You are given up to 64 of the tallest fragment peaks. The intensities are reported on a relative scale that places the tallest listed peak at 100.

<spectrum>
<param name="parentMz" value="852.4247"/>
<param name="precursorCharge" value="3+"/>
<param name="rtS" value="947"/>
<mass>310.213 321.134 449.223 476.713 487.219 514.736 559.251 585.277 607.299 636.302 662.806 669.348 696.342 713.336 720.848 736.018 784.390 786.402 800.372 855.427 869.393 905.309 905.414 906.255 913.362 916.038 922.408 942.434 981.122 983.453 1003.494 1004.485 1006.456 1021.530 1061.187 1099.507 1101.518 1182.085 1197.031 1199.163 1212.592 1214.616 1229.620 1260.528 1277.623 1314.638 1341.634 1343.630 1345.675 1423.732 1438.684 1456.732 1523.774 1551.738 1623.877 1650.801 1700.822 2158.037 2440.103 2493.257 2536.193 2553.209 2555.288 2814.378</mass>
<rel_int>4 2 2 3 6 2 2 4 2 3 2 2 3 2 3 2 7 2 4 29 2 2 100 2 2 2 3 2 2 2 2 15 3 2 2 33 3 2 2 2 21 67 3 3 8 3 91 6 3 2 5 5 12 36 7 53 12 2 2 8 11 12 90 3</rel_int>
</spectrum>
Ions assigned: y3 = 321.134, y4 = 449.223, y8 = 905.414, y9 = 1004.485, y11 = 1214.616, y12 = 1343.630, y13 = 1456.732, y15 = 1700.822, b6 = 669.348, b7 = 784.390, b8 = 855.427, b10 = 1099.507, b11 = 1212.592, b12 = 1341.634, b13 = 1438.684, b14 = 1551.738, b15 = 1650.801, b18^2 = 1003.494, b21^2 = 1182.085, b12-64 = 1277.623, b12-17^2 = 662.806, a14 = 1523.774, PLV internal = 310.213, PM[Oxidation]IE internal = 487.219, PEETK internal = 585.277, PEETKQ internal = 713.336
Proposed peptide: LAARQEDAPM[Oxidation]IEPLVPEETKQSS (prob. 0.99)
Calculated mass: 2554.2585 Da | Explained intensity: 72% | Protein: Erythrocyte membrane protein band 4.1-like 3 (Epb41l3, A6KF70) | Organism: Rattus norvegicus | Measured neutral mass: 2554.252 Da | Order not shown by the fragments: L1-E6, P9-M10, P16-E18

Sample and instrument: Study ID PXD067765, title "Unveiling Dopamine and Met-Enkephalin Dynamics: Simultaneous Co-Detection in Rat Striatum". Sample origin: Rattus norvegicus. Sample preparation did not include digestion with a protease. Instrument used: timsTOF Pro 2.